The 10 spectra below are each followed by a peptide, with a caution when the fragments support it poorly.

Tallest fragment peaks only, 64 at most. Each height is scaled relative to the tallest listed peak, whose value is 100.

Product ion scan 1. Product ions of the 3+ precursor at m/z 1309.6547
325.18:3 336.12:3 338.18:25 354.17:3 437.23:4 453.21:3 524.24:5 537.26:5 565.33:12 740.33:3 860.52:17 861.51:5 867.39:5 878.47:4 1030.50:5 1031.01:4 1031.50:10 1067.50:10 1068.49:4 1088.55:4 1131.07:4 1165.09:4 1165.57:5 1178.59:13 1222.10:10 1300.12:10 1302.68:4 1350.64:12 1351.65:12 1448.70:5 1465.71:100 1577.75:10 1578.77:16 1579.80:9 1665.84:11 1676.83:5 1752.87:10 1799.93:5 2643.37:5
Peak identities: y5 at 537.26 | y8 +NSE at 867.39 | y10 +SL at 1067.50 | y14 at 1465.71 | y16 +SI at 1665.84 | y17 +S at 1752.87 | b4 at 565.33 | b7 +PVV at 860.52 | b17++ at 1030.50 | y13-H2O at 1350.64 | y13-NH3 at 1351.65 | y14-NH3 at 1448.70 | b20-H2O++ at 1165.09 | b20-NH3++ at 1165.57 | b21-NH3++ at 1222.10 | internal-HLW at 437.23
First choice: KHLWPVVPDDVEQLC(+57.02)NELSSIPSTLSLNSESTSSR picked at isotope +2 (confidence 0.90)
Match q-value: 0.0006
Species: Homo sapiens

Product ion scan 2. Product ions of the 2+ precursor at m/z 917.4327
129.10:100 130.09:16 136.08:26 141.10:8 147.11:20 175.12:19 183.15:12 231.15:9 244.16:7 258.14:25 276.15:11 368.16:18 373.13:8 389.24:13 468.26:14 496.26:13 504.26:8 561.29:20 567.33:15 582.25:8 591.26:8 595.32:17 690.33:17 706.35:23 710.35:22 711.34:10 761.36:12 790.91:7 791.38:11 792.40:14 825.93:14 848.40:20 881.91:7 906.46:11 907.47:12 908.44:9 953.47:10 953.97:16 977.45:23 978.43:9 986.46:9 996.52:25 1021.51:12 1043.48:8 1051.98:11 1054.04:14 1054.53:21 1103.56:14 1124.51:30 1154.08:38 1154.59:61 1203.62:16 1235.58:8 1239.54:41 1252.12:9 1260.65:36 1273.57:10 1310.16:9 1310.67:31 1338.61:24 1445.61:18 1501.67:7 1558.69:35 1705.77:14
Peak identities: y1 +K at 147.11 | y2 +E at 276.15 | y3 +L at 389.24 | y4 +D(+57.02) at 561.29 | y5 +E at 690.33 | y6 +A at 761.36 | y7 +S at 848.40 | y8 +E at 977.45 | y9 +F at 1124.51 | y10 +D at 1239.54 | y11 +V at 1338.61 | y12 +Y at 1501.67 | y14 +FG at 1705.77 | b4 at 496.26 | b5 +V at 595.32 | b6 +D at 710.35 | b8 +FE at 986.46 | b11 +SAE at 1273.57 | b12 +D(+57.02) at 1445.61 | b13 +L at 1558.69 | y1-H2O at 129.10 | y1-NH3 at 130.09 | y2-H2O at 258.14 | a4 at 468.26 | a5 at 567.33 | precursor-H2O++ at 908.44 | internal-FGY at 368.16 | internal-AED(+57.02) at 373.13 | imm Y at 136.08
First choice: KFGYVDFESAED(+57.02)LEK (confidence 0.70); something unlisted (confidence 0.30)

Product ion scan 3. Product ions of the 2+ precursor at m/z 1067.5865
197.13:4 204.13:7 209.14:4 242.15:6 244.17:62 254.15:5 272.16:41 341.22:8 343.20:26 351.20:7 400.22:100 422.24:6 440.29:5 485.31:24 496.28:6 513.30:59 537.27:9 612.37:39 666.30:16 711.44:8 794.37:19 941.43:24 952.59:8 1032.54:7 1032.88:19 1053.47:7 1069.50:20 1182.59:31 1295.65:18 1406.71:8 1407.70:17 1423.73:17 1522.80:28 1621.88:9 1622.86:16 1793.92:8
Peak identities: y2 +GK at 204.13 | y3 +F at 351.20 | y4 +A at 422.24 | y5 +D at 537.27 | y6 +E at 666.30 | y7 +Q at 794.37 | y8 +F at 941.43 | y9 +Q at 1069.50 | y10 +L at 1182.59 | y11 +L at 1295.65 | y12 +Q at 1423.73 | y13 +V at 1522.80 | y14 +V at 1621.88 | b2 +(+57.02)-TL at 272.16 | b3 +A at 343.20 | b4 +G at 400.22 | b5 +L at 513.30 | b6 +V at 612.37 | b7 +V at 711.44 | b9 +QL at 952.59 | y12-NH3 at 1406.71 | b2-H2O at 254.15 | a2 at 244.17 | a5 at 485.31 | internal-QL at 242.15 | internal-VQL at 341.22 | internal-LVVQ at 440.29
First choice: (+57.02)-TLAGLVVQLLQFQEDAFGK (confidence 0.75); something unlisted (confidence 0.25)

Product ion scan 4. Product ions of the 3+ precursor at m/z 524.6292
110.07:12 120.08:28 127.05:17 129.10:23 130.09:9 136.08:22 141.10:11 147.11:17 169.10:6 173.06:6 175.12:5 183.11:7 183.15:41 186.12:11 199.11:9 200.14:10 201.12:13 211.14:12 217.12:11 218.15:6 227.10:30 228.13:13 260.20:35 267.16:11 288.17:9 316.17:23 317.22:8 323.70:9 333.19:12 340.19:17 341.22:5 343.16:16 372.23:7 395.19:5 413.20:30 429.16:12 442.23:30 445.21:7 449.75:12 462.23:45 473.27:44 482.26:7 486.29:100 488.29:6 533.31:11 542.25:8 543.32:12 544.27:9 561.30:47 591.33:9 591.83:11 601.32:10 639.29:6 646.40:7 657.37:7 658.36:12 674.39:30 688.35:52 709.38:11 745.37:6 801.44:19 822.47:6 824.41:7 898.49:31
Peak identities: y1 +K at 147.11 | y2 +L at 260.20 | y4 +PE at 486.29 | y5 +D at 601.32 | y6 +S at 688.35 | y7 +I at 801.44 | y8 +P at 898.49 | y8++ at 449.75 | b2 +(+57.02)-FK at 333.19 | b3 +E at 462.23 | b4 +V at 561.30 | b5 +I at 674.39 | y1-H2O at 129.10 | y1-NH3 at 130.09 | b2-NH3 at 316.17 | b3-NH3 at 445.21 | b5-NH3 at 657.37 | a4 at 533.31 | internal-IS-H2O at 183.11 | internal-IP-CO at 183.15 | internal-PE-CO at 199.11 | internal-IS at 201.12 | internal-IP at 211.14 | internal-PE at 227.10 | internal-PEL at 340.19 | internal-PISD at 413.20 | internal-SDPE at 429.16 | imm F at 120.08
First choice: (+57.02)-FKEVIPISDPELK (confidence 0.65); FK(+57.02)EVIPISDPELK (confidence 0.10); something unlisted (confidence 0.25)

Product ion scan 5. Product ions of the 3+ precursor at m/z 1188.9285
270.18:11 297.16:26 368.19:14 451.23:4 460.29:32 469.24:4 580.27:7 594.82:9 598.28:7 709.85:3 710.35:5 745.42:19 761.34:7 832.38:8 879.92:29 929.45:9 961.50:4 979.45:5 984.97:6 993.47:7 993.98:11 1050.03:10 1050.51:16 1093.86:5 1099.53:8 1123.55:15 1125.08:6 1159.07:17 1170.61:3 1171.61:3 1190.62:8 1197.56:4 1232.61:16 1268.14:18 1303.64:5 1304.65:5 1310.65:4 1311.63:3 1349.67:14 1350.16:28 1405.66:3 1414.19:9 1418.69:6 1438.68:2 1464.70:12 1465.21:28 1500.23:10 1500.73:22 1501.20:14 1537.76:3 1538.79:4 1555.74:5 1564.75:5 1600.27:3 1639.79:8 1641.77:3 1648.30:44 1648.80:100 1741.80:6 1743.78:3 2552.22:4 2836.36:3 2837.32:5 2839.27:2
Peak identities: y4 at 460.29 | y7 +AVD at 745.42 | y9 +TD at 961.50 | y11++ +AR at 594.82 | y13 +DD at 1418.69 | y13++ at 709.85 | y16++ +PQD at 879.92 | y17++ +V at 929.45 | y18++ +Q at 993.47 | y19++ +I at 1050.03 | y20++ +F at 1123.55 | y21++ +A at 1159.07 | y22++ +F at 1232.61 | y23++ +A at 1268.14 | y24++ +Y at 1349.67 | y25++ +E at 1414.19 | y26++ +T at 1464.70 | y27++ +A at 1500.23 | y30++ +PAQ at 1648.30 | b2 +(+57.02)-VL at 270.18 | y11-H2O at 1170.61 | y11-NH3 at 1171.61 | y16-NH3 at 1741.80 | y18-NH3++ at 984.97 | y25-NH3++ at 1405.66 | y28-NH3++ at 1555.74 | y30-NH3++ at 1639.79 | internal-PAQ at 297.16 | internal-PAQA at 368.19 | internal-PAQAT at 469.24 | internal-PAQATE at 598.28 | y13++ 13C at 710.35 | y18++ 13C at 993.98 | y26++ 13C at 1465.21 | y27++ 13C at 1500.73 | y30++ 13C at 1648.80
First choice: (+57.02)-VLPAQATEYAFAFIQVPQDDDARTDAVDSVVR (confidence 0.55); something unlisted (confidence 0.45)

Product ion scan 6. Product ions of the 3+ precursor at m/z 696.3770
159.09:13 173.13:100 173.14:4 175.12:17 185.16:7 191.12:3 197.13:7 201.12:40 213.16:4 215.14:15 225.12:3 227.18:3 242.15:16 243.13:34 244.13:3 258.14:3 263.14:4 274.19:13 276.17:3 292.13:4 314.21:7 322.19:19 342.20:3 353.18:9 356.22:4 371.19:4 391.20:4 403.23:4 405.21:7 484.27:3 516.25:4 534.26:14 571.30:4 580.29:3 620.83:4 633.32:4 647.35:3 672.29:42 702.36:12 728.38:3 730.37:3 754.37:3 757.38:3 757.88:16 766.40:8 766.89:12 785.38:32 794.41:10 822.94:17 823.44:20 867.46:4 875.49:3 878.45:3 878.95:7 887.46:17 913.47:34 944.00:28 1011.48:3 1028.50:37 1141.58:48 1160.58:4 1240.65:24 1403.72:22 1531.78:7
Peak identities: y1 +R at 175.12 | y2 +V at 274.19 | y3 +E at 403.23 | y6 +GD(-18.01)D at 672.29 | y7 +L at 785.38 | y8 +K at 913.47 | y9 +D at 1028.50 | y10 +L at 1141.58 | y10++ at 571.30 | y11 +V at 1240.65 | y11++ at 620.83 | y12 +Y at 1403.72 | y12++ at 702.36 | y13 +Q at 1531.78 | y13++ at 766.40 | y14++ +L at 822.94 | y15++ +E at 887.46 | y16++ +L at 944.00 | b2 +TV at 201.12 | b3 +L at 314.21 | y9-NH3 at 1011.48 | y13-H2O++ at 757.38 | y13-NH3++ at 757.88 | y15-H2O++ at 878.45 | y15-NH3++ at 878.95 | a2 at 173.13 | internal-VL-CO at 185.16 | internal-VL at 213.16 | internal-LE-CO at 215.14 | internal-LE-H2O at 225.12 | internal-LQ at 242.15 | internal-LE at 243.13 | internal-DK at 244.13 | internal-YV at 263.14 | internal-QY at 292.13 | internal-VLE at 342.20 | internal-ELQ-H2O at 353.18 | internal-LEL at 356.22 | internal-ELQ at 371.19 | internal-QYV at 391.20 | internal-LQY at 405.21 | internal-LELQ at 484.27 | y13++ 13C at 766.89 | y14++ 13C at 823.44
First choice: TVLELQYVLDKLGD(-18.01)DEVR (confidence 0.45); TVLELQYVLDKLGDD(-18.01)EVR (confidence 0.45)
Species: Homo sapiens

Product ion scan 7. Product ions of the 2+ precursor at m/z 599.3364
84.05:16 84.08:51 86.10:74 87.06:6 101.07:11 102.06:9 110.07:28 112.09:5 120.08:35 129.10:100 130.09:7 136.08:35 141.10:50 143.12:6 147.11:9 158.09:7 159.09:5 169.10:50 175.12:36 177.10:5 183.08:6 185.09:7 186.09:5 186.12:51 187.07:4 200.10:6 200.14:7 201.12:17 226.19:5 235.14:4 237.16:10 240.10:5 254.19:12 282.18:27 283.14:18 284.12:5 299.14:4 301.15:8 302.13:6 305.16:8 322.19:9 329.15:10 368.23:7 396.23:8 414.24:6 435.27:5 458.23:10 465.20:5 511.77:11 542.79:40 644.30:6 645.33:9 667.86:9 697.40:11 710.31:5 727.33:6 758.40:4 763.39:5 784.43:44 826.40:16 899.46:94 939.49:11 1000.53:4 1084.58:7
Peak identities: y1 +R at 175.12 | y2 +F at 322.19 | y3 +I at 435.27 | y5 +VY at 697.40 | y6 +S at 784.43 | y7 +D at 899.46 | y8 +K(+57.02) at 1084.58 | y8++ at 542.79 | b3 +LK(+57.02)D at 414.24 | b6 +SVY at 763.39 | y1-NH3 at 158.09 | y2-NH3 at 305.16 | b2-NH3 at 282.18 | b3-H2O at 396.23 | internal-DSV-H2O at 284.12 | internal-K(+57.02)D at 301.15 | internal-DSV at 302.13 | internal-DSVY at 465.20 | imm L/I at 86.10 | imm R-NH3 at 112.09 | imm F at 120.08 | imm Y at 136.08
First choice: LK(+57.02)DSVYIFR (confidence 0.90)
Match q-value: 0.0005
Species: Homo sapiens

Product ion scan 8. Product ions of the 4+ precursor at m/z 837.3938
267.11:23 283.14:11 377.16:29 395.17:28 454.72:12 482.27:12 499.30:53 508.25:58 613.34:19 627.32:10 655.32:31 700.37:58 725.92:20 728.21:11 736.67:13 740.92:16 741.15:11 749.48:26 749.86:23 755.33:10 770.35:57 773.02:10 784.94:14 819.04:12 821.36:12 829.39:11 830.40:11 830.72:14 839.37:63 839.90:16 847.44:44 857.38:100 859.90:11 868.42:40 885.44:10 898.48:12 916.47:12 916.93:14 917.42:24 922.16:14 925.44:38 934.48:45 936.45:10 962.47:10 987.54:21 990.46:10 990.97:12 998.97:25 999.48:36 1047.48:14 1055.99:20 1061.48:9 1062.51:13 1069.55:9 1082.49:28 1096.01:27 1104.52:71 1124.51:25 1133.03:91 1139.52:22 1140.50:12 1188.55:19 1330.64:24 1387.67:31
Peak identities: y4 at 499.30 | y5 +N at 613.34 | y6 +S at 700.37 | y7 +F at 847.44 | y8 +S at 934.48 | y12 at 1330.64 | y13 +G at 1387.67 | y15++ +PH(+57.02) at 839.90 | y16++ +G at 868.42 | y17++ +N at 925.44 | y18++ +F at 998.97 | y19++ +N at 1055.99 | y20++ +P at 1104.52 | y21++ +G at 1133.03 | y23+++ +PQ at 830.72 | b2 +HE at 267.11 | b3 +Q at 395.17 | b4 +I at 508.25 | b5 +F at 655.32 | b6 +D at 770.35 | b7 +S at 857.38 | b9 +PQ at 1082.49 | b10 +G at 1139.52 | y4-NH3 at 482.27 | y8-H2O at 916.47 | y16-NH3++ at 859.90 | y18-NH3++ at 990.46 | y19-NH3++ at 1047.48 | y20-NH3++ at 1096.01 | y21-NH3++ at 1124.51 | y22-NH3++ at 1188.55 | b3-H2O at 377.16 | b7-H2O at 839.37 | a5 at 627.32 | internal-PQG at 283.14 | y18++ 13C at 999.48
First choice: HEQIFDSPQGPNFNGPH(+57.02)GPGNQSFSNPLNR (confidence 0.70); something unlisted (confidence 0.30)

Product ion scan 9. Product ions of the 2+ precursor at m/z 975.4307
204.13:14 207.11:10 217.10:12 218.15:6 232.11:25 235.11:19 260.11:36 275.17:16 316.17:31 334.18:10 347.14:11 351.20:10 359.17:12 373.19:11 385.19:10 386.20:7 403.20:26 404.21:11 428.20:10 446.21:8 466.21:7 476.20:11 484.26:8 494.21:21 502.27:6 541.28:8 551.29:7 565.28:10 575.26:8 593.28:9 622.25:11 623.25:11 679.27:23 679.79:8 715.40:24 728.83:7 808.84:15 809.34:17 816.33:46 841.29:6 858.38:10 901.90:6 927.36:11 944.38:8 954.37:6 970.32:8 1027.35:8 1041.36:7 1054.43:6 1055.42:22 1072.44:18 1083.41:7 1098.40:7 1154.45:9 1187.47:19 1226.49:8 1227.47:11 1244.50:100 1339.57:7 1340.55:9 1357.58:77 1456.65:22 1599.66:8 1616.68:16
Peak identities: y1 +K(+57.02) at 204.13 | y2 +A at 275.17 | y3 +E at 404.21 | y5 +C(+57.02)D at 679.27 | y6 +H at 816.33 | y7 +Q at 944.38 | y8 +Q at 1072.44 | y9 +D at 1187.47 | y10 +G at 1244.50 | y11 +L at 1357.58 | y12 +V at 1456.65 | y12++ at 728.83 | y13 +C(+57.02) at 1616.68 | y13++ at 808.84 | y14++ +V at 858.38 | b2 +FS at 235.11 | b3 +V at 334.18 | b4 +C(+57.02) at 494.21 | b5 +V at 593.28 | y3-H2O at 386.20 | y7-NH3 at 927.36 | y8-H2O at 1054.43 | y8-NH3 at 1055.42 | y10-H2O at 1226.49 | y10-NH3 at 1227.47 | y11-H2O at 1339.57 | y11-NH3 at 1340.55 | y13-NH3 at 1599.66 | b2-H2O at 217.10 | b3-H2O at 316.17 | b4-H2O at 476.20 | b5-H2O at 575.26 | a2 at 207.11 | a4 at 466.21 | a5 at 565.28 | internal-VC(+57.02)-CO at 232.11 | internal-VC(+57.02) at 260.11 | internal-SVC(+57.02) at 347.14 | internal-VC(+57.02)V at 359.17 | internal-C(+57.02)VL at 373.19 | internal-SVC(+57.02)V at 446.21 | y13++ 13C at 809.34
First choice: FSVC(+57.02)VLGDQQHC(+57.02)DEAK(+57.02) (confidence 0.70); something unlisted (confidence 0.30)

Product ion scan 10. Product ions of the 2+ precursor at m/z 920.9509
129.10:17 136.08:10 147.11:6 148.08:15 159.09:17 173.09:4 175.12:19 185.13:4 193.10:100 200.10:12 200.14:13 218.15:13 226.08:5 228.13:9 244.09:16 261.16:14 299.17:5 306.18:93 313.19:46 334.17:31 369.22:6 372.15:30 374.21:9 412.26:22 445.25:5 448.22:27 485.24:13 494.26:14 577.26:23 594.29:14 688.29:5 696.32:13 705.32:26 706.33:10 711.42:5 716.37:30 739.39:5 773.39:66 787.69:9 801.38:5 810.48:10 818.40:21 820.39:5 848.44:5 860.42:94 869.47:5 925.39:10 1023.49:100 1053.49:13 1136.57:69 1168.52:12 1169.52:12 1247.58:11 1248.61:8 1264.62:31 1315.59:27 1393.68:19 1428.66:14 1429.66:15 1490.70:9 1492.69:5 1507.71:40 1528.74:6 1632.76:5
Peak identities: y1 +R at 175.12 | y3 +AQ at 374.21 | y4 +A at 445.25 | y7 +PSS at 716.37 | y8 +G at 773.39 | y9 +S at 860.42 | y10 +Y at 1023.49 | y11 +L at 1136.57 | y12 +Q at 1264.62 | y13 +E at 1393.68 | y14 +N at 1507.71 | b2 +(+57.02)-YL at 334.17 | b3 +N at 448.22 | b4 +E at 577.26 | b5 +Q at 705.32 | b6 +L at 818.40 | y14-NH3 at 1490.70 | b5-NH3 at 688.29 | b6-NH3 at 801.38 | a1 at 193.10 | a2 at 306.18 | internal-AQ at 200.10 | internal-LN-CO at 200.14 | internal-NE-H2O at 226.08 | internal-LN at 228.13 | internal-NE at 244.09 | internal-NEQ at 372.15 | internal-LNEQ at 485.24 | imm Y at 136.08
First choice: (+57.02)-YLNEQLYSGPSSAAQR (confidence 0.40); something unlisted (confidence 0.60)

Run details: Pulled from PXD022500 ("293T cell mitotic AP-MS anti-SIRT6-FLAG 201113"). Source species: Homo sapiens. Sample conditions: strain: HEK293T; material: cells; treatment: paclitaxel (mitotic arrest); time: mitosis; medium: DMEM with 10% fetal bovine serum; extract: anti-FLAG immunoprecipitation, in-gel digest. enzyme=trypsin. Acquisition details: instrument Q Exactive HF, fragmentation HCD.